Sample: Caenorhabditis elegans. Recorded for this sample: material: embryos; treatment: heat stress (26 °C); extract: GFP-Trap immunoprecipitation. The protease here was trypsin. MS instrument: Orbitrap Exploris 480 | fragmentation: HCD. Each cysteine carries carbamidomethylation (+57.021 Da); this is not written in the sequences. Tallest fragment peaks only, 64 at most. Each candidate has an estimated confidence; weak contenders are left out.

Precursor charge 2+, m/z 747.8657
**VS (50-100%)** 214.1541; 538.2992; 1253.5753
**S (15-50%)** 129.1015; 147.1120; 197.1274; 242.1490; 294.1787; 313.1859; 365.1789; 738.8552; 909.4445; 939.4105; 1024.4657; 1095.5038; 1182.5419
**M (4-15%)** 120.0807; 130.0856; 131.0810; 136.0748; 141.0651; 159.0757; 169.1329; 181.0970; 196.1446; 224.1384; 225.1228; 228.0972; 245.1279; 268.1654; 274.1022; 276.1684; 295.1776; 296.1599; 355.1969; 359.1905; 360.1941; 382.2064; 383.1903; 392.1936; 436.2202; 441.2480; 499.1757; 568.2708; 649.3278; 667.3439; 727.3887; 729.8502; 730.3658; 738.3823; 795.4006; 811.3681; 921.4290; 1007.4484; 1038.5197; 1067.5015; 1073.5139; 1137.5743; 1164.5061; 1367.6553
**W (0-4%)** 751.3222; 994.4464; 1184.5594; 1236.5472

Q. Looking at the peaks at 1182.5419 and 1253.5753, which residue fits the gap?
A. Observed 71.0334, residue mass 71.0371, matched to alanine (A).

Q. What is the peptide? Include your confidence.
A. QLASADGNAEPFFK
Confidence: 99%

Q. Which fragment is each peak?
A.
147.1120,y1 +K
294.1787,y2 +F
441.2480,y3 +F
538.2992,y4 +P
667.3439,y5 +E
738.3823,y6 +A
909.4445,y8 +GN
1024.4657,y9 +D
1095.5038,y10 +A
1182.5419,y11 +S
1253.5753,y12 +A
242.1490,b2 +QL
313.1859,b3 +A
129.1015,y1-H2O
130.0856,y1-NH3
276.1684,y2-H2O
649.3278,y5-H2O
1007.4484,y9-NH3
1236.5472,y12-NH3
224.1384,b2-H2O
225.1228,b2-NH3
295.1776,b3-H2O
296.1599,b3-NH3
382.2064,b4-H2O
383.1903,b4-NH3
568.2708,b6-H2O
939.4105,b10-H2O
214.1541,a2
738.8552,precursor-H2O++
131.0810,int. AS-CO
141.0651,int. AS-H2O
159.0757,int. AS
245.1279,int. PF
274.1022,int. SAD
392.1936,int. PFF
120.0807,imm F

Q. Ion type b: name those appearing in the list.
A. b2 and b3.

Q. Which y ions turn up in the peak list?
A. y1, y2, y3, y4, y5, y6, y8, y9, y10, y11 and y12.

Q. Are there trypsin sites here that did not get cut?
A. No, none.